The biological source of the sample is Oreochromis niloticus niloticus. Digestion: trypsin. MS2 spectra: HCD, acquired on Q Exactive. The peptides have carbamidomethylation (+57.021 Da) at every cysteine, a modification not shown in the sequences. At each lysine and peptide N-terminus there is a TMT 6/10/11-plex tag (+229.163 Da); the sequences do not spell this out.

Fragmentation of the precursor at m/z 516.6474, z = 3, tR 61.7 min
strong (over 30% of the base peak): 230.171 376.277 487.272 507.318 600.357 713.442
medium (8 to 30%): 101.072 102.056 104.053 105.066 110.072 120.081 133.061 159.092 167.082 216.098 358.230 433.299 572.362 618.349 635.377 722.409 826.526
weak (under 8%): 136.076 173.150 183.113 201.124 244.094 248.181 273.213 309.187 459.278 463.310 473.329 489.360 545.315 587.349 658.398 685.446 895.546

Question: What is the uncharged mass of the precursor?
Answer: First m/z − 1.00728, then × 3: 1546.920 Da.

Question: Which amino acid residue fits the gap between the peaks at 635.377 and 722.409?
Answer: With a residue mass of 87.032, serine (S) matches the gap of 87.032.

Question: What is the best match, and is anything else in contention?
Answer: {"QELLLSQMK": 0.99}

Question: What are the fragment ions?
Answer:
  376.277 y1
  713.442 b4
  600.357 b3
  507.318 y2
  487.272 b2
  230.171 intact tag
  722.409 y4
  101.072 Imm-Q
  358.230 b1
  635.377 y3
  618.349 y3-NH3
  216.098 internal SQ
  102.056 Imm-E
  826.526 b5
  572.362 a3
  104.053 Imm-M
  183.113 internal LS-H2O
  201.124 internal LS
  587.349 y8-NH3(2+)
  459.278 a2
  685.446 a4
  895.546 b6-H2O